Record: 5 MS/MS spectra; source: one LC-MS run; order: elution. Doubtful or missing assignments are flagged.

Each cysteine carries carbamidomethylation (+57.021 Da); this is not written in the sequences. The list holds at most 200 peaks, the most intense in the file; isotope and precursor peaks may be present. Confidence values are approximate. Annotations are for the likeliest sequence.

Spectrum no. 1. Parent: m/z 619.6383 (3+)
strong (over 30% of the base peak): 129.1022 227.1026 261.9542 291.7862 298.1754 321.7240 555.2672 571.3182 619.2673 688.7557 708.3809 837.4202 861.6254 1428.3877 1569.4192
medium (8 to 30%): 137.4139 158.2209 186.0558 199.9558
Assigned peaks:
y5	571.3182
y6	708.3809
y7	837.4202
What it could be:
1. AGHWTPEAAVEHPEAVR, 60%
Observed mass: 1855.893 Da

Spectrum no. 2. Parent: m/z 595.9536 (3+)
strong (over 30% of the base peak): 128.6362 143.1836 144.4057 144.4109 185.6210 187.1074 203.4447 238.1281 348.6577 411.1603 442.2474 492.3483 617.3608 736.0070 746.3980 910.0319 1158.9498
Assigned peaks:
b7^2	348.6577
y5	617.3608
y6	746.3980
What it could be:
1. LHDAMAGAGTDEDTLIR, 60%
Observed mass: 1784.839 Da

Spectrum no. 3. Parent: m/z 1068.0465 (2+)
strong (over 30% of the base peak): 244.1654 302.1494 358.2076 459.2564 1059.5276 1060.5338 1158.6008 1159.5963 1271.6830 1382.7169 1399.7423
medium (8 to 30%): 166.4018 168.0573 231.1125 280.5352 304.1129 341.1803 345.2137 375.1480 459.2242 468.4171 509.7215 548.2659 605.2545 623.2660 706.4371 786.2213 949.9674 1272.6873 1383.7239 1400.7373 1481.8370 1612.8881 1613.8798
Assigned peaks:
b2-H2O	231.1125
y2	244.1654
b3-H2O	302.1494
internal STD	304.1129
y3-NH3	341.1803
y3	358.2076
internal ASTD	375.1480
y4	459.2564
b6-H2O	605.2545
b6	623.2660
y10	1059.5276
y10+i	1060.5338
y11	1158.6008
y11+i	1159.5963
y12	1271.6830
y12+i	1272.6873
y13-NH3	1382.7169
y13-NH3+i	1383.7239
y13	1399.7423
y13+i	1400.7373
What it could be:
1. FTASTDIQIVGDDLTVTNPK, 90%
PTMs: none
Matched intensity: 79%
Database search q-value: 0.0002
Observed mass: 2134.078 Da

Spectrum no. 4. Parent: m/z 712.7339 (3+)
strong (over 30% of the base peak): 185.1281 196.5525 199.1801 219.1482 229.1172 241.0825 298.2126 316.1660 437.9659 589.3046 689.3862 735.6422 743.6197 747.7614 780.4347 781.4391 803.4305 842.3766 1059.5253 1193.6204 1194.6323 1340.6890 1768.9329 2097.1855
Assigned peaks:
b2	185.1281
b3	298.2126
y6	780.4347
y6+i	781.4391
y10	1193.6204
y10+i	1194.6323
y11	1340.6890
What it could be:
1. LAIIGQSLFGQEVYSNLRK, 90%
PTMs: none
Matched intensity: 37%
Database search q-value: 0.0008
Observed mass: 2135.180 Da

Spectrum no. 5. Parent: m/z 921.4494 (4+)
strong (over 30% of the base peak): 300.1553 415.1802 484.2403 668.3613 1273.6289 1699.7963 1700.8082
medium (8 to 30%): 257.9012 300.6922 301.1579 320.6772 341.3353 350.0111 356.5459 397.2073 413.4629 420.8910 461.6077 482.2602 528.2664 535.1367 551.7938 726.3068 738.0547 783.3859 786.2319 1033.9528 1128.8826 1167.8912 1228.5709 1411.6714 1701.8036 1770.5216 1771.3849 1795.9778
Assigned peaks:
b3	300.1553
b3+i	301.1579
y3	397.2073
internal DLDA	415.1802
y4	484.2403
b5	528.2664
y6	668.3613
y7	783.3859
y15	1699.7963
y15+i	1700.8082
y15+2i	1701.8036
What it could be:
1. ALDLDALDSSHPIEVNVGHPSEVDEIFDAISYSK, 60%
Observed mass: 3681.768 Da

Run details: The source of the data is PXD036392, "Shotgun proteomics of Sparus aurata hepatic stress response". Species sampled: Sparus aurata. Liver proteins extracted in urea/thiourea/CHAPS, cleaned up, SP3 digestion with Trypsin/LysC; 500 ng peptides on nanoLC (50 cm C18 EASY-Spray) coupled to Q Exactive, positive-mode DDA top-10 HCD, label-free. Digestion: trypsin. The data come from Q Exactive.